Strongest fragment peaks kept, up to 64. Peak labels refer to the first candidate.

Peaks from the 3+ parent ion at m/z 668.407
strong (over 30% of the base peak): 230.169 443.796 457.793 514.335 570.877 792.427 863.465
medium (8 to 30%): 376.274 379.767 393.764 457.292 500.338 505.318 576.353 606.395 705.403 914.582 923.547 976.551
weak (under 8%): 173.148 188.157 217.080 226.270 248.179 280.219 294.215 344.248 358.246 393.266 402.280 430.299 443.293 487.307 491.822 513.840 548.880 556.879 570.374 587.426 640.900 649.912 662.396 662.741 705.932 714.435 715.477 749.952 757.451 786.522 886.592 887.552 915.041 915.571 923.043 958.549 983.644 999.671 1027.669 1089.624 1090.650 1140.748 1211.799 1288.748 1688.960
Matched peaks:
| m/z | ion |
|---|---|
| 376.274 | y1 +K(tmt) |
| 505.318 | y2 +E |
| 576.353 | y3 +A |
| 705.403 | y4 +E |
| 792.427 | y5 +S |
| 863.465 | y6 +A |
| 976.551 | y7 +L |
| 1089.624 | y8 +I |
| 587.426 | b1 +(tmt)-K(tmt) |
| 294.215 | b1²⁺ |
| 358.246 | b2²⁺ +Q |
| 786.522 | b3 +A |
| 393.764 | b3²⁺ |
| 914.582 | b4 +Q |
| 457.793 | b4²⁺ |
| 1027.669 | b5 +I |
| 514.335 | b5²⁺ |
| 1140.748 | b6 +L |
| 570.877 | b6²⁺ |
| 606.395 | b7²⁺ +A |
| 649.912 | b8²⁺ +S |
| 714.435 | b9²⁺ +E |
| 749.952 | b10²⁺ +A |
| 487.307 | y2-H2O |
| 640.900 | b8-H2O²⁺ |
| 999.671 | a5 |
| 217.080 | int SE |
| 230.169 | tag ion |
Putative IDs:
- (tmt)-K(tmt)QAQILASEAEK(tmt): 0.99
Molecular formula: C80[13C]12H158N19[15N]3O26; Calculated mass: 2002.2031 Da; Bonds covered: 11 of 11; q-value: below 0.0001; Observed mass: 2002.199 Da

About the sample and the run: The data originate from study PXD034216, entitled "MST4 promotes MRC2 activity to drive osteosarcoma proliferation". Organism(s): Homo sapiens. Proteins were digested with trypsin. Mass spectrometer: Orbitrap Fusion. Fragmentation method: HCD.